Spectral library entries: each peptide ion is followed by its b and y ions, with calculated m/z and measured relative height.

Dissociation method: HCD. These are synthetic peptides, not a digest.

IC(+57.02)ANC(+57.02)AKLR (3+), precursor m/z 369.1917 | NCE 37
- productMz = 175.1190 int = 100 ann = y1
- productMz = 244.1712 int = 3 ann = y4^2
- productMz = 274.1220 int = 5 ann = b2
- productMz = 288.2030 int = 58 ann = y2
- productMz = 324.1865 int = 25 ann = y5^2
- productMz = 381.2080 int = 11 ann = y6^2
- productMz = 416.2980 int = 46 ann = y3
- productMz = 416.7265 int = 6 ann = y7^2
- productMz = 487.3351 int = 74 ann = y4
- productMz = 496.7419 int = 1 ann = y8^2
- productMz = 647.3657 int = 71 ann = y5
- productMz = 761.4087 int = 67 ann = y6
- productMz = 832.4458 int = 22 ann = y7

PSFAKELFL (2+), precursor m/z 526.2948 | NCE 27
- productMz = 132.1019 int = 59 ann = y1
- productMz = 185.0921 int = 100 ann = b2
- productMz = 279.1703 int = 76 ann = y2
- productMz = 332.1605 int = 15 ann = b3
- productMz = 387.2133 int = 18 ann = b7^2
- productMz = 403.1976 int = 35 ann = b4
- productMz = 460.7475 int = 65 ann = b8^2
- productMz = 531.2925 int = 21 ann = b5
- productMz = 720.4291 int = 58 ann = y6
- productMz = 773.4192 int = 67 ann = b7
- productMz = 867.4974 int = 91 ann = y7
- productMz = 920.4876 int = 71 ann = b8
- productMz = 954.5295 int = 100 ann = y8

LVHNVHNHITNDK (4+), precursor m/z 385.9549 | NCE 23
- productMz = 147.1128 int = 4 ann = y1
- productMz = 213.1598 int = 5 ann = b2
- productMz = 262.1397 int = 3 ann = y2
- productMz = 295.6609 int = 2 ann = y5^2
- productMz = 317.8351 int = 2 ann = b8^3
- productMz = 350.2187 int = 1 ann = b3
- productMz = 364.1903 int = 3 ann = y6^2
- productMz = 376.1827 int = 4 ann = y3
- productMz = 421.2118 int = 6 ann = y7^2
- productMz = 427.2267 int = 1 ann = b11^3
- productMz = 443.5533 int = 100 ann = y11^3
- productMz = 464.2616 int = 1 ann = b4
- productMz = 465.5690 int = 3 ann = b12^3
- productMz = 476.2490 int = 13 ann = b8^2
- productMz = 476.5761 int = 42 ann = y12^3
- productMz = 477.2303 int = 33 ann = y4
- productMz = 489.7412 int = 6 ann = y8^2
- productMz = 539.2755 int = 2 ann = y9^2
- productMz = 590.3144 int = 6 ann = y5
- productMz = 596.2969 int = 13 ann = y10^2
- productMz = 664.8264 int = 2 ann = y11^2
- productMz = 727.3734 int = 2 ann = y6
- productMz = 814.4318 int = 1 ann = b7

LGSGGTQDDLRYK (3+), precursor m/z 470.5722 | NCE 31
- productMz = 147.1128 int = 7 ann = y1
- productMz = 171.1128 int = 27 ann = b2
- productMz = 258.1448 int = 2 ann = b3
- productMz = 290.1843 int = 9 ann = y4^2
- productMz = 310.1761 int = 9 ann = y2
- productMz = 347.6978 int = 4 ann = y5^2
- productMz = 405.2112 int = 2 ann = y6^2
- productMz = 466.2773 int = 10 ann = y3
- productMz = 469.2405 int = 7 ann = y7^2
- productMz = 519.7643 int = 15 ann = y8^2
- productMz = 548.2751 int = 24 ann = y9^2
- productMz = 576.7858 int = 42 ann = y10^2
- productMz = 579.3613 int = 28 ann = y4
- productMz = 620.3018 int = 52 ann = y11^2
- productMz = 632.3018 int = 2 ann = b12^2
- productMz = 648.8126 int = 100 ann = y12^2
- productMz = 694.3882 int = 18 ann = y5
- productMz = 809.4152 int = 28 ann = y6
- productMz = 937.4738 int = 18 ann = y7
- productMz = 1038.5215 int = 4 ann = y8
- productMz = 1095.5430 int = 3 ann = y9
- productMz = 1152.5643 int = 3 ann = y10